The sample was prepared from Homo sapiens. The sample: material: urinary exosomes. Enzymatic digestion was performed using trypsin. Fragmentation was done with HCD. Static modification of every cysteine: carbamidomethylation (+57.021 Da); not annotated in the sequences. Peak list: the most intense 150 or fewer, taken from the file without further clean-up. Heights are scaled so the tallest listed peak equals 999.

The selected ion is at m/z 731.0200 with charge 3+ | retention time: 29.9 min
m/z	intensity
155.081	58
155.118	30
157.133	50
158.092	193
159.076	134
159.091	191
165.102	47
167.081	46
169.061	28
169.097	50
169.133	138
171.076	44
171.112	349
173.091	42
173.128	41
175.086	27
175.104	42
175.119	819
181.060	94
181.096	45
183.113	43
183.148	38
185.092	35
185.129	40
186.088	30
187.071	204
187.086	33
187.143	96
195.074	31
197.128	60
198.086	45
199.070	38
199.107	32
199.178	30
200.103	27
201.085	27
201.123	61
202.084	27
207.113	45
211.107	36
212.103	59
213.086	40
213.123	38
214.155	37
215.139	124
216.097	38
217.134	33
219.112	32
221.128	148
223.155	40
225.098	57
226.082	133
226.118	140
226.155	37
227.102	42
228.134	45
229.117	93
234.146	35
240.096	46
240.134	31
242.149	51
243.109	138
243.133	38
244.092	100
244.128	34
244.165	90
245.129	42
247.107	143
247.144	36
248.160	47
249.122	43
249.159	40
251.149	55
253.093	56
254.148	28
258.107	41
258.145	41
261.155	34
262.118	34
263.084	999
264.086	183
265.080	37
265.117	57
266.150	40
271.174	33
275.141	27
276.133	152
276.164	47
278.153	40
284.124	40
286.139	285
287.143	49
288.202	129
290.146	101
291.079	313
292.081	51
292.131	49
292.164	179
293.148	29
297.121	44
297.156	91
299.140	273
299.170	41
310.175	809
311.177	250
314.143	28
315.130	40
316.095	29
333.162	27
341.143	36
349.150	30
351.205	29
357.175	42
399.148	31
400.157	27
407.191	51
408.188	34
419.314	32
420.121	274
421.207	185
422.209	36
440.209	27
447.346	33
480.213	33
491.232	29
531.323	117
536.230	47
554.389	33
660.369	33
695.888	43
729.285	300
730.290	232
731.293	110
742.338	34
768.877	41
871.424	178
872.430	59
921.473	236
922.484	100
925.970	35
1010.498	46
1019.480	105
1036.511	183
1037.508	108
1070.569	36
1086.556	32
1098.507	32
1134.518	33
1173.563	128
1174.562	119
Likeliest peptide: GLDAATFQNVHDFNELKDR via the M+1 peak - 0.55; GLDAATFQN(deam)VHDFNELKDR - 0.20; GLDAATFQ(deam)NVHDFNELKDR - 0.15
Organism: Homo sapiens
Identified fragments (first sequence): y1-NH3 (158.092); b2 (171.112); y1 (175.119); int(AAT-H2O) (226.118); int(AAT) (244.128); int(DAA) (258.107); a3 (258.145); b3 (286.139); b3 iso1 (287.143); y2 (290.146); b4 (357.175); y4 (531.323); y5 (660.369); y7 (921.473); y7 iso1 (922.484); y8-NH3 (1019.480); y8 (1036.511); y8 iso1 (1037.508); y9 (1173.563); y9 iso1 (1174.562)